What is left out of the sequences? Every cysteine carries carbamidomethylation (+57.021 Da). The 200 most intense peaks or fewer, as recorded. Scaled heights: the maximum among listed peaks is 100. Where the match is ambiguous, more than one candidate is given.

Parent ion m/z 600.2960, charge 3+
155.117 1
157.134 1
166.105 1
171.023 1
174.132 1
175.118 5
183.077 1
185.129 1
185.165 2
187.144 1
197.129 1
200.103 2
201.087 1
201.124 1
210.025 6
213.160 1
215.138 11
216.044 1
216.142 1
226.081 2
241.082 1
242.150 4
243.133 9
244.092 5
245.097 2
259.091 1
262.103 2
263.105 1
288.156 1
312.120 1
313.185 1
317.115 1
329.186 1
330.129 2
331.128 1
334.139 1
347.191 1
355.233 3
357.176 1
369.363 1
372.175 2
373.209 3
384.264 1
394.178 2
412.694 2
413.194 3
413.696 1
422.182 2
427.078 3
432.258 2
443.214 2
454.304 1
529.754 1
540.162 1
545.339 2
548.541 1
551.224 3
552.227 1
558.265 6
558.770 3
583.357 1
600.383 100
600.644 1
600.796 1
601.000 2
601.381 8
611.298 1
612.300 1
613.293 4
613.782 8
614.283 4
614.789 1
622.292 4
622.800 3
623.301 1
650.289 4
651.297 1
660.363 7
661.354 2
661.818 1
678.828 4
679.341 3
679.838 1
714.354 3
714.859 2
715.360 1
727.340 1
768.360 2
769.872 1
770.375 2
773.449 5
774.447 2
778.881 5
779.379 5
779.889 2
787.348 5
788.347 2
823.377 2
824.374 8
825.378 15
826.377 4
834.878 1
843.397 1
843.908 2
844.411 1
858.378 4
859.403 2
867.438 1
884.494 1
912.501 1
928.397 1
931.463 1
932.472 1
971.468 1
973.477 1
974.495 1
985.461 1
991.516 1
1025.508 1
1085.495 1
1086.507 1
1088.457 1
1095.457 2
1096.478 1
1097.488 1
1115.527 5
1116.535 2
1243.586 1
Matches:
1. LEEALQGSLAHVESCR, confident, 99%
Molecular formula: C74H123N23O27S; Calculated mass: 1797.8679 Da; Bonds covered: 14 of 15; Order taken from the database: S14-C15
Peak assignments: 175.118 y1, 422.182 y3, 551.224 y4, 650.289 y5, 787.348 y6, 394.178 y6²⁺, 858.378 y7, 971.468 y8, 529.754 y9²⁺, 1115.527 y10, 558.265 y10²⁺, 1243.586 y11, 622.292 y11²⁺, 678.828 y12²⁺, 714.354 y13²⁺, 778.881 y14²⁺, 843.397 y15²⁺, 243.133 b2, 372.175 b3, 443.214 b4, 613.293 y11-H2O²⁺, 613.782 y11-NH3²⁺, 769.872 y14-H2O²⁺, 770.375 y14-NH3²⁺, 834.878 y15-NH3²⁺, 215.138 a2, 157.134 AL-CO internal, 183.077 EA-H2O internal, 185.129 AL internal, 201.087 EA internal, 201.124 SL internal, 241.082 EE-H2O internal, 242.150 LQ internal, 259.091 EE internal, 312.120 EEA-H2O internal, 313.185 ALQ internal, 330.129 EEA internal, 216.142 a2 iso1, 552.227 y4 iso1, 558.770 y10²⁺ iso1, 614.283 y11-NH3²⁺ iso1, 614.789 y11-NH3²⁺ iso2, 651.297 y5 iso1, 714.859 y13²⁺ iso1, 715.360 y13²⁺ iso2, 779.379 y14²⁺ iso1, 788.347 y6 iso1, 1116.535 y10 iso1

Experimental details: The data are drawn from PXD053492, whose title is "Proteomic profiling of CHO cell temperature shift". The sample was obtained from Cricetulus griseus. Peptides were produced with trypsin as the protease. The fragmentation method was HCD, and the measurements were made on Orbitrap Eclipse.